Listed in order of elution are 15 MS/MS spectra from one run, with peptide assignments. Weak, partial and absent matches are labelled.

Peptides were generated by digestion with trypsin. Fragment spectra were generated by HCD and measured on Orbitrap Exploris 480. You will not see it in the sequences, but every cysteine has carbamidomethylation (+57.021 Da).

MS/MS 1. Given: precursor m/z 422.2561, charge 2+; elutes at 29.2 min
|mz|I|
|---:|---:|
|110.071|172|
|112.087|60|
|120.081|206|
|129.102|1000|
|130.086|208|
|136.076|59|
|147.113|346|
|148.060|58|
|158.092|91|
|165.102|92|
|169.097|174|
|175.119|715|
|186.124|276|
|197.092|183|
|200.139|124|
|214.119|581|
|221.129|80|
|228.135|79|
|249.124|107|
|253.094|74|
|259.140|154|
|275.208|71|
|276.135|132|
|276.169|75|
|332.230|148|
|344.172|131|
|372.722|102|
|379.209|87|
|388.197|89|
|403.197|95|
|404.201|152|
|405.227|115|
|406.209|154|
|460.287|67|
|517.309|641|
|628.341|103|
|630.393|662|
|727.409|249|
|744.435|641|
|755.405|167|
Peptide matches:
1. VNLGQGKK, high, 99%
Interpreted peaks: {"y1-H2O": 129.102, "y6": 630.393, "y5": 517.309, "y7": 744.435, "b2": 214.119, "y1": 147.113, "a2": 186.124, "y7-NH3": 727.409, "y1-NH3": 130.086, "b2-NH3": 197.092, "y3": 332.230, "int(NL-CO)": 200.139, "y7²⁺": 372.722, "int(NL)": 228.135, "y2": 275.208, "y4": 460.287}

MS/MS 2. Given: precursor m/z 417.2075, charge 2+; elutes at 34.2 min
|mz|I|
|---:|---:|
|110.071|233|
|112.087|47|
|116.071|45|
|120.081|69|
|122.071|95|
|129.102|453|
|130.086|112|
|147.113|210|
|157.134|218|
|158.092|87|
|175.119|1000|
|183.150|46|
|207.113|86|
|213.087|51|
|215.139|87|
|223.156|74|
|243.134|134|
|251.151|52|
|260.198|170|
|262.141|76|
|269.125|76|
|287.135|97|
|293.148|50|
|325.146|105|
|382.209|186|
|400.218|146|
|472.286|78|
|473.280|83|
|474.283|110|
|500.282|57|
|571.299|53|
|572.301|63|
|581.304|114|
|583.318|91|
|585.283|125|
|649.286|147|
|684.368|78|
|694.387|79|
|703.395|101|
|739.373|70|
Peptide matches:
1. ALPM(ox)EEK, very low, 30%
Interpreted peaks: {"y1-H2O": 129.102, "a2": 157.134, "y1": 147.113, "y5": 649.286, "y1-NH3": 130.086, "y5²⁺": 325.146, "y5-CH4SO²⁺": 293.148}

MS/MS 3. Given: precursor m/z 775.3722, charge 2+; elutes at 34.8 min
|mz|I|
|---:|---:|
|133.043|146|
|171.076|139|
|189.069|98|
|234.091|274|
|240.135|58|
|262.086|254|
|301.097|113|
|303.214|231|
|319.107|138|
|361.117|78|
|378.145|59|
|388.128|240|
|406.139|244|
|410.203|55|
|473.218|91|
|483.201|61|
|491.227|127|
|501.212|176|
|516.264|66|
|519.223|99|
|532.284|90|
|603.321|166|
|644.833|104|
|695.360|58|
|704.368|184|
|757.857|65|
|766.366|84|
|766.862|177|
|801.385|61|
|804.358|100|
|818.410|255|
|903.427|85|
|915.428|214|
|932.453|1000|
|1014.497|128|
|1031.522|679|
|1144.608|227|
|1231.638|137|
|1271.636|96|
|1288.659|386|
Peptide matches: none found

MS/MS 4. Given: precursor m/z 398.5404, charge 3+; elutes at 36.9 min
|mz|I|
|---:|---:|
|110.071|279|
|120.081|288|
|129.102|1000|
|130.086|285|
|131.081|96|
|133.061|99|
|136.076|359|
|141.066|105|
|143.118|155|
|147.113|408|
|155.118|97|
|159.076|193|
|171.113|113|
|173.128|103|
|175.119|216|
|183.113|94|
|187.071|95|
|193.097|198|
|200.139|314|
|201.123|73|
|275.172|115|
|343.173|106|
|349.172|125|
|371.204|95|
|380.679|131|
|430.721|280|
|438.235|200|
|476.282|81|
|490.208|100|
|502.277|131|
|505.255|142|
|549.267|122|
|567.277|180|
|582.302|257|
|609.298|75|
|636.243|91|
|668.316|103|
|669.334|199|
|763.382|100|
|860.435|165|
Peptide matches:
1. LGYPTKEEEK, medium, 80%
Interpreted peaks: {"y1-H2O": 129.102, "y1": 147.113, "imm Y": 136.076, "y1-NH3": 130.086, "y7²⁺": 430.721, "y7": 860.435, "a2": 143.118, "b2": 171.113, "y6": 763.382}

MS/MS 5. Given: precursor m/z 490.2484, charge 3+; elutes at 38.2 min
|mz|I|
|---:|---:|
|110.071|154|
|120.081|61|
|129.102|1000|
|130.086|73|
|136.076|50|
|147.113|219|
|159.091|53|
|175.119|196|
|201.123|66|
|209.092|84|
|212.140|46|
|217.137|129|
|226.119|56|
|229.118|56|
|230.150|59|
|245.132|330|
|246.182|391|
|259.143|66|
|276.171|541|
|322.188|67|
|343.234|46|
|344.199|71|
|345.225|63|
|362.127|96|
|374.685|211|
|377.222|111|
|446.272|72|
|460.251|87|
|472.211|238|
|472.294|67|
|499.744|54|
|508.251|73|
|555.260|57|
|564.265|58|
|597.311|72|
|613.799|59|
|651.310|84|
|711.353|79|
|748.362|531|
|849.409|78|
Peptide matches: none found

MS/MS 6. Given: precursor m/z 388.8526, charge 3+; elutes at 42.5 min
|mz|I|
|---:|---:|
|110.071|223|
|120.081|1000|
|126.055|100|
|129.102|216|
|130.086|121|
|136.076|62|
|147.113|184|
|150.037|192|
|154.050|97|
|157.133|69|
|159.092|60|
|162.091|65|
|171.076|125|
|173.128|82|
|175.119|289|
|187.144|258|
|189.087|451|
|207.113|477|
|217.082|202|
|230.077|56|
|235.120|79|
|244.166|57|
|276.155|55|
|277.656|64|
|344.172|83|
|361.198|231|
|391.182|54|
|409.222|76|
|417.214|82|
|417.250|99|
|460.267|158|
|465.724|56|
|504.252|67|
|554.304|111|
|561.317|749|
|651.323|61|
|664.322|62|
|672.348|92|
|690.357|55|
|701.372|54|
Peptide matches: unidentified

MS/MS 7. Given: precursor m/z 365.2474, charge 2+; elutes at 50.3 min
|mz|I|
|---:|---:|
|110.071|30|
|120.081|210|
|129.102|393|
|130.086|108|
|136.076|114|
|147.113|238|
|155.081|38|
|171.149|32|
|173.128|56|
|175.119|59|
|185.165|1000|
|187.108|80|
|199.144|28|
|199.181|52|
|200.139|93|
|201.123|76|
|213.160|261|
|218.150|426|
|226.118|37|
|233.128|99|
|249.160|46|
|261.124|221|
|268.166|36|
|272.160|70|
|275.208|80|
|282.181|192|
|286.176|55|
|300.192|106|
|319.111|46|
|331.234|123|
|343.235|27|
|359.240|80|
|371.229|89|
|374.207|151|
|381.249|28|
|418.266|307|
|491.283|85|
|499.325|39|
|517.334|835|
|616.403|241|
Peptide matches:
1. LVVSIAK, fairly high, 95%
Interpreted peaks: {"a2": 185.165, "y5": 517.334, "y2": 218.150, "y1-H2O": 129.102, "y4": 418.266, "b2": 213.160, "y6": 616.403, "y1": 147.113, "y3": 331.234, "y1-NH3": 130.086, "y6-NH3²⁺": 300.192, "y2-H2O": 200.139, "int(VSIA)": 371.229, "int(VS)": 187.108, "y2-NH3": 201.123, "int(SIA)": 272.160, "int(VVS)": 286.176, "y5-H2O": 499.325, "int(VVS-H2O)": 268.166, "int(VV-CO)": 171.149, "int(VV)": 199.144, "b4-H2O": 381.249}

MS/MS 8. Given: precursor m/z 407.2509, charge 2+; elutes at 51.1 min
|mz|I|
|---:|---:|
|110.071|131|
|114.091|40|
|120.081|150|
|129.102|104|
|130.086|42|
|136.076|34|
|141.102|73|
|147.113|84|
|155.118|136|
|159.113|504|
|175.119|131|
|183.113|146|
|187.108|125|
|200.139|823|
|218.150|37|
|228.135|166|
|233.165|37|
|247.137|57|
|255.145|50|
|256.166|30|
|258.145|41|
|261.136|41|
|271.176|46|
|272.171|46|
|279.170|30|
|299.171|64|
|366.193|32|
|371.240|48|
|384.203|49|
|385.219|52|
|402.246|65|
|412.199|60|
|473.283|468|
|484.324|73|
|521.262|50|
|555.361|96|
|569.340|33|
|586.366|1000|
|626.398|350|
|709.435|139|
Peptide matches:
1. NIIANIR, medium, 70%
Interpreted peaks: {"y5": 586.366, "a2": 200.139, "y4": 473.283, "b2": 228.135, "y1": 175.119, "y3": 402.246, "int(IAN)": 299.171, "y3-NH3": 385.219, "y2-NH3": 271.176, "y5-NH3": 569.340}

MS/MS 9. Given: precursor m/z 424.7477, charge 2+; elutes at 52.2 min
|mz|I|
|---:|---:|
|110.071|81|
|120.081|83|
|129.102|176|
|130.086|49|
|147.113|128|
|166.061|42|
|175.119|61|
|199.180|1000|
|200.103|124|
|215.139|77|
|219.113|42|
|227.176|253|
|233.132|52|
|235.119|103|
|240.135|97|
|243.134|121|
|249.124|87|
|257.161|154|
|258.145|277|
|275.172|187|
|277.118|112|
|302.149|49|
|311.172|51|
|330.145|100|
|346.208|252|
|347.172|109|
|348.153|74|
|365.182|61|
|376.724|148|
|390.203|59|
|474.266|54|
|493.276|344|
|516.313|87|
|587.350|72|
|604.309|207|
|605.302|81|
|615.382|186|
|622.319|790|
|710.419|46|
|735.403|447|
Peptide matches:
1. LLEFAQK, high, 99%
Interpreted peaks: {"a2": 199.180, "y5": 622.319, "y6": 735.403, "y4": 493.276, "y2-NH3": 258.145, "b2": 227.176, "y3": 346.208, "y5-H2O": 604.309, "y2": 275.172, "y1-H2O": 129.102, "y2-H2O": 257.161, "y1": 147.113, "int(AQ)": 200.103, "int(LE)": 243.134, "int(EF)": 277.118, "int(FAQ)": 347.172, "int(EFA-H2O)": 330.145, "int(EF-CO)": 249.124, "imm F": 120.081, "int(LE-CO)": 215.139, "int(EFA)": 348.153, "int(LEF)": 390.203, "y1-NH3": 130.086, "int(FA)": 219.113}

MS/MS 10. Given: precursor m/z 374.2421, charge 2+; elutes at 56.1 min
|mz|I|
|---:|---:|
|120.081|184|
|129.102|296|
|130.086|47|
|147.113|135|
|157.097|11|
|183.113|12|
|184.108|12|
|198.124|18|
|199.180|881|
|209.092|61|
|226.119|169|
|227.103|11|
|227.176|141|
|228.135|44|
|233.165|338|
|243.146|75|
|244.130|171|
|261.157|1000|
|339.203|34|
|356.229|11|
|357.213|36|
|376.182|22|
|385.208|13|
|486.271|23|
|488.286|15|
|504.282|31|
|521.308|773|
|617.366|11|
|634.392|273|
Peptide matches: no reliable match

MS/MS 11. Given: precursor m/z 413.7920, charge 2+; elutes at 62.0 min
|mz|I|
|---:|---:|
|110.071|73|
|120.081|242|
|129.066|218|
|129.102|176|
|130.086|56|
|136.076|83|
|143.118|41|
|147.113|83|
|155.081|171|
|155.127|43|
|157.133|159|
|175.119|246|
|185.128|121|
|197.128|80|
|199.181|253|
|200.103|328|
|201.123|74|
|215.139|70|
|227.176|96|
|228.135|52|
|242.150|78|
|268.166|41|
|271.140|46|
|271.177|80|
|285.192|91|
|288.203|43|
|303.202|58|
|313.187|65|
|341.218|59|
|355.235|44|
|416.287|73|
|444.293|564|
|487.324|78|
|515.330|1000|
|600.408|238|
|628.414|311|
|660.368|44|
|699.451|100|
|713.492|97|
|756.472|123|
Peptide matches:
1. ILLALGVK, low, 50%
2. ILIALGVK, low, 50%
The sequence fits with Ile and with Leu.
Interpreted peaks (top candidate): {"a2": 199.181, "y6": 600.408, "y1-H2O": 129.102, "y7": 713.492, "b2": 227.176, "y3-H2O": 285.192, "y1": 147.113, "y5": 487.324, "y4": 416.287, "y3": 303.202, "y1-NH3": 130.086}

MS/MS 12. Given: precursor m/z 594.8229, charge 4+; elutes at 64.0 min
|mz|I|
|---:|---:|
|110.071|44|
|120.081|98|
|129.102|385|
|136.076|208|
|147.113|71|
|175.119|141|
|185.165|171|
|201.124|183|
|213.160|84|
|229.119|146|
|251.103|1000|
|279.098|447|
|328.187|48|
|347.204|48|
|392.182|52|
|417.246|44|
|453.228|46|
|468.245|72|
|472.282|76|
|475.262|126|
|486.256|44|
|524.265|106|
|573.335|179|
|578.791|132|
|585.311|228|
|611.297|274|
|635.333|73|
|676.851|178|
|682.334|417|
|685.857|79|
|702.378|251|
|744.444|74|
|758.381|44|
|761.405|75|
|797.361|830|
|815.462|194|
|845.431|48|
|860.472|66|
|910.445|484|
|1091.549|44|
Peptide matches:
1. IRFDALTSHDITYVGIVQTAR, fairly high, 90%
Interpreted peaks: {"b5-H2O": 585.311, "imm Y": 136.076, "b12-H2O²⁺": 676.851, "y1": 175.119, "b10²⁺": 578.791, "y4": 475.262, "imm F": 120.081, "b12²⁺": 685.857, "y7": 744.444, "b11²⁺": 635.333, "y3": 347.204, "b15²⁺": 845.431, "b13-H2O²⁺": 758.381, "imm H": 110.071}

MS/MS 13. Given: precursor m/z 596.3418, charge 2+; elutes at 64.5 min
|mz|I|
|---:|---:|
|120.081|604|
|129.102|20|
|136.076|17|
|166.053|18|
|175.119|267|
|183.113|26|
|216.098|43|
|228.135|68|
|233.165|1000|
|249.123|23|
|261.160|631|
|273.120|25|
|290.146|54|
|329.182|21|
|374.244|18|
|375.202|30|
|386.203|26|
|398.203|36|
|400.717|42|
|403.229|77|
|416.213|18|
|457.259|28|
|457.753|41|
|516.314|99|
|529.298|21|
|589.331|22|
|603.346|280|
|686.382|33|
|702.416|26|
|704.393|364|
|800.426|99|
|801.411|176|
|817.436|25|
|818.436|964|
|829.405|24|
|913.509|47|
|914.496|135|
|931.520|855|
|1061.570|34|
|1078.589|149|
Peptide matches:
1. LFINTSLIDR, high, 99%
Interpreted peaks: {"a2": 233.165, "y7": 818.436, "y8": 931.520, "b2": 261.160, "imm F": 120.081, "y6": 704.393, "y5": 603.346, "y1": 175.119, "y7-NH3": 801.411, "y9": 1078.589, "y8-NH3": 914.496, "y4": 516.314, "y7-H2O": 800.426, "y3": 403.229, "int(IN)": 228.135, "y2": 290.146, "y8-H2O": 913.509, "int(NT)": 216.098, "y7-H2O²⁺": 400.717, "y8-NH3²⁺": 457.753, "y9-NH3": 1061.570, "y6-H2O": 686.382, "int(FIN)": 375.202, "y8-H2O²⁺": 457.259, "y3-NH3": 386.203, "y2-NH3": 273.120, "b5": 589.331, "int(INT)": 329.182, "b3": 374.244, "int(INTS)": 416.213}

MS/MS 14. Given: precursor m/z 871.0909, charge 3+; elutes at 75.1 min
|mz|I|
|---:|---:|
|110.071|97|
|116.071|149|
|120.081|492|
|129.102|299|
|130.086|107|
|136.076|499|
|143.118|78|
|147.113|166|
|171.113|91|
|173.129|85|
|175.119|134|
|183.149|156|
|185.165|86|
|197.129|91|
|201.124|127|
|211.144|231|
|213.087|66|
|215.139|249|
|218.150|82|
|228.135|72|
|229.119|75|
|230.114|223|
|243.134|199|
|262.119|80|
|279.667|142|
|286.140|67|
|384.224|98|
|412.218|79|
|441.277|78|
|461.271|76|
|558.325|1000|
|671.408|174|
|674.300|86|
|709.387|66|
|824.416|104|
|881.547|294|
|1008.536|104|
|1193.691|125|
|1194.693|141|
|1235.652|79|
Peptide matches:
1. NCGVIAPEDIEEYIALDGYSALAK, low, 60%
Interpreted peaks: {"imm Y": 136.076, "y1-H2O": 129.102, "y1": 147.113, "y2-NH3": 201.124, "y1-NH3": 130.086, "y10": 1008.536, "y8": 824.416, "y2": 218.150, "y7": 709.387}

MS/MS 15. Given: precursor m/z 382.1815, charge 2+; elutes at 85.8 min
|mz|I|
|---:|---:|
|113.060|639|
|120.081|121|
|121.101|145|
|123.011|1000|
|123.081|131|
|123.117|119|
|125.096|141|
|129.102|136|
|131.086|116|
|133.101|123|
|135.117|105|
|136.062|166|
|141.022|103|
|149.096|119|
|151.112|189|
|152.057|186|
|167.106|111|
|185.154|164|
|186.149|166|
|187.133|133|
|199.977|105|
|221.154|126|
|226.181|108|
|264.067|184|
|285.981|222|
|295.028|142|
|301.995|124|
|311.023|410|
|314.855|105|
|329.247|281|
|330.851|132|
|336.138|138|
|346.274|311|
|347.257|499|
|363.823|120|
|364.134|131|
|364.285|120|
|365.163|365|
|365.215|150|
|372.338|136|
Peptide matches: none found